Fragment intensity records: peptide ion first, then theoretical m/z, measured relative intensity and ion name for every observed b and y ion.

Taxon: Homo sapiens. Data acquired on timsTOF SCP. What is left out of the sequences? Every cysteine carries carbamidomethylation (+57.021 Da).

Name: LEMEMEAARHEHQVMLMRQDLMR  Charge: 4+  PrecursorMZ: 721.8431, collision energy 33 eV
243.1339	753	b2
306.1594	586	y2
374.1744	473	b3
419.2435	726	y3
503.2170	253	b4
634.2575	60	b5
664.2921	999	b11 2+
779.3942	726	y12 2+
796.8508	739	b13 2+

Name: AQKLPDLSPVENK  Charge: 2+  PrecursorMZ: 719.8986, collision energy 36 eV
328.1979	597	b3
390.1983	336	y3
441.2820	887	b4
586.3195	768	y5
673.3515	574	y6
766.4457	999	b7
786.4356	656	y7
901.4625	313	y8
998.5153	336	y9
1111.5994	701	y10
1239.6943	485	y11

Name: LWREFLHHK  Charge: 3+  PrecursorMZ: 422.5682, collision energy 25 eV
267.6610	428	y4 2+
284.1717	461	y2
293.1608	487	b4 2+
300.1707	326	b2
421.2306	593	y3
483.7670	622	y7 2+
534.3147	377	y4
560.2960	640	b8 2+
576.8067	999	y8 2+
585.3143	417	b4
681.3831	318	y5
732.3828	322	b5
845.4669	293	b6
966.5268	216	y7
982.5258	165	b7

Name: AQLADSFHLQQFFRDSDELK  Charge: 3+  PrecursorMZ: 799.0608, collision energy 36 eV
260.1969	831	y2
313.1870	887	b3
384.2242	980	b4
389.2395	448	y3
499.2511	84	b5
578.7853	850	y9 2+
586.2831	448	b6
591.2985	654	y5
831.9153	719	y13 2+
902.9419	224	b15 2+
946.4579	719	b16 2+
1041.9976	971	y17 2+
1068.4927	765	b18 2+
1098.5397	719	y18 2+
1125.0347	999	b19 2+

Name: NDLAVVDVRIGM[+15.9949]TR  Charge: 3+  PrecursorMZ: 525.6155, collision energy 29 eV
297.1574	474	y5 2+
343.1612	591	b3
375.2080	586	y6 2+
414.1983	433	b4
424.7422	530	y7 2+
482.2556	764	y8 2+
531.7899	673	y9 2+
581.3240	999	y10 2+
616.8427	673	y11 2+
673.3846	642	y12 2+
730.8981	46	y13 2+

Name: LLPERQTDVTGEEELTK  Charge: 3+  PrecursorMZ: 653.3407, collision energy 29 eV
227.1754	118	b2
324.2282	217	b3
361.2445	244	y3
453.7244	170	y8 2+
477.2562	197	b8 2+
490.2871	170	y4
526.7904	213	b9 2+
577.3142	176	b10 2+
609.3719	58	b5
619.3297	137	y5
805.3938	238	y7
817.8970	108	y14 2+
838.4781	85	b7
866.4234	999	y15 2+
906.4415	139	y8
906.4547	267	b16 2+
922.9655	180	y16 2+
953.5051	172	b8
1005.5099	174	y9
1052.5735	163	b9

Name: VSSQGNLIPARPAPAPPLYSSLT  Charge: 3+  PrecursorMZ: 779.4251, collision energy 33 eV
402.1983	445	b4
407.2137	999	y4
573.2627	410	b6
683.3610	162	y6
685.3774	728	y13 2+
686.3468	219	b7
730.4044	659	b15 2+
778.9308	768	b16 2+
799.4308	370	b8
877.4666	531	y8
883.9992	728	b18 2+
965.5309	537	b19 2+
967.5208	341	b10
1052.5629	514	b21 2+
1123.6218	335	b11

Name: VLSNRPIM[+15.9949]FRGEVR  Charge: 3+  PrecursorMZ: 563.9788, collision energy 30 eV
274.1874	936	y2
460.2514	436	y4
560.8002	904	y9 2+
570.3358	571	b5
695.8723	619	y11 2+
708.8745	999	b12 2+
758.4086	666	b13 2+
763.4210	809	y6
780.4727	516	b7
1023.5404	396	y8

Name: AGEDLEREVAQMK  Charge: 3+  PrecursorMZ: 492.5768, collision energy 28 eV
278.1533	603	y2
406.2119	307	y3
431.2342	837	y7 2+
477.2490	391	y4
552.2975	357	y9 2+
609.8110	764	y10 2+
674.3323	608	y11 2+
702.8430	999	y12 2+
705.3600	123	y6